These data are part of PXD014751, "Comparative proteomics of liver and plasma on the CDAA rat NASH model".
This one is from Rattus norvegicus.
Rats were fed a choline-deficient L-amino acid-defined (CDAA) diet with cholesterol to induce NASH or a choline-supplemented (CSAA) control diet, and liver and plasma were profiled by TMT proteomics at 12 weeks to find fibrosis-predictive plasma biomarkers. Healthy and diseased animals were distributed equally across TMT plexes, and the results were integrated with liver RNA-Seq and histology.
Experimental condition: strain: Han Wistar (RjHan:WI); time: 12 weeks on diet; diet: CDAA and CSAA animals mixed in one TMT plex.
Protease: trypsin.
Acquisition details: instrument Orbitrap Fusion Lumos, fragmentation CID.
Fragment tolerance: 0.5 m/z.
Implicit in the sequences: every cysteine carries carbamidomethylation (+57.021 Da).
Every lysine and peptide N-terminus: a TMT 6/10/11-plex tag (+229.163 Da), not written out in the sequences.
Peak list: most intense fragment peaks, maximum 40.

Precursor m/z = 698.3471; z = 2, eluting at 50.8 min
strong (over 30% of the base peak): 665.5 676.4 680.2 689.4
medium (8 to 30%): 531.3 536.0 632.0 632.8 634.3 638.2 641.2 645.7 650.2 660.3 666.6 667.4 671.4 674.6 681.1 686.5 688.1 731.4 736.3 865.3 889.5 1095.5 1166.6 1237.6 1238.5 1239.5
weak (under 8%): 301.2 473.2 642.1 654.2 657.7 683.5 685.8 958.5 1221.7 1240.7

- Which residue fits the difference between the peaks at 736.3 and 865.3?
  The gap amounts to 129.0; the matching residue is glutamate (E) at residue mass 129.0.

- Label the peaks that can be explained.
  665.5 y7 | 736.3 y8 +A | 865.3 y9 +E | 1095.5 y11 +TE | 301.2 b1 +A | 531.3 b3 +TE | 660.3 b4 +E | 731.4 b5 +A | 889.5 b7 +GT | 1221.7 b11 | 958.5 b8-H2O | 689.4 precursor-H2O²⁺ | 666.6 y7+i

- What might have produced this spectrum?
    ATEEAGTSSTGR - 0.99

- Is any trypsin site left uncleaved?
  Missed cleavages: none.

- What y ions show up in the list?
  y7, y8, y9 and y11.

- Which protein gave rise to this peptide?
  RAS p21 protein activator 4 (Rasa4, D3ZQH9), residues 816 to 827.

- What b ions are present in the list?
  b1, b3, b4, b5, b7 and b11.